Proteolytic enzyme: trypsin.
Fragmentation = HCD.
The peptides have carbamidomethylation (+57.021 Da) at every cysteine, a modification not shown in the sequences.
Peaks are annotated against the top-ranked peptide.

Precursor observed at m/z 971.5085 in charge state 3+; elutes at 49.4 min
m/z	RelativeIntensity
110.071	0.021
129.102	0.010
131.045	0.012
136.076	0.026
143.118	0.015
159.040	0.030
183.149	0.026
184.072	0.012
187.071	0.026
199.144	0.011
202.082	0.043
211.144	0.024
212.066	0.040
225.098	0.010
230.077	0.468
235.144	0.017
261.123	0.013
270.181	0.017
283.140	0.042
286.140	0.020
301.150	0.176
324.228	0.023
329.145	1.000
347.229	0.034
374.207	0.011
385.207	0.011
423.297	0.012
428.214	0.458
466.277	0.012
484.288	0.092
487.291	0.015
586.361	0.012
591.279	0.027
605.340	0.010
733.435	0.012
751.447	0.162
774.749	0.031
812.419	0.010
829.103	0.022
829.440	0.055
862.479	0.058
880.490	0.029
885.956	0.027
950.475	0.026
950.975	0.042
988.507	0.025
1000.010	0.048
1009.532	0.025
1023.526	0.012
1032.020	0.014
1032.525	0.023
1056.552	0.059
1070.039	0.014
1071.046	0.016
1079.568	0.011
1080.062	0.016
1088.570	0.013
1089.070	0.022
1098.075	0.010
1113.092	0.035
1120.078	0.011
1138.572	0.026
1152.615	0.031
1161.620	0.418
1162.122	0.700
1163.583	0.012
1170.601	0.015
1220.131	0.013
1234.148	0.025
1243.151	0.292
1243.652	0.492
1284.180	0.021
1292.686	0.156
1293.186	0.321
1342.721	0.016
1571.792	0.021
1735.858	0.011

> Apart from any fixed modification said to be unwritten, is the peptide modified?
Yes, this peptide carries carbamylation on the N-terminus.

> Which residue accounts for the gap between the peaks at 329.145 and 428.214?
Spacing 99.069 -> valine (V), residue mass 99.068.

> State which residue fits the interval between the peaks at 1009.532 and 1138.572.
They sit 129.040 apart, and that matches glutamate (E) (residue mass 129.043).

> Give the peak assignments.
110.071 immonium H
129.102 y1-H2O
131.045 a1
136.076 immonium Y
159.040 b1
183.149 internal PI-CO
199.144 internal VV
202.082 a2
211.144 internal PI
212.066 b2-H2O
225.098 internal HS
230.077 b2
261.123 internal YP
270.181 internal AVV
301.150 a3
324.228 internal PIL
329.145 b3
347.229 y3
374.207 internal YPI
423.297 internal PILV
428.214 b4
466.277 y4-H2O
484.288 y4
487.291 internal YPIL
591.279 b5
605.340 internal PGIHSL
733.435 y7-H2O
751.447 y7
812.419 y14++
829.440 b14-H2O++
862.479 y8-H2O
880.490 y8
885.956 y15++
950.475 y16++
950.975 y16++ M+1
1000.010 y17++
1009.532 y9
1056.552 y18++
1113.092 y19++
1138.572 y10
1152.615 y20-H2O++
1161.620 y20++
1162.122 y20++ M+1
1234.148 y21-H2O++
1243.151 y21++
1243.652 y21++ M+1
1284.180 y22-NH3++
1292.686 y22++
1293.186 y22++ M+1

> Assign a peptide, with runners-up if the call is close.
[Carbamyl]-DAVVYPILVEFTREVEEEPGIHSLK
Match confidence: 0.99
Also possible: nothing close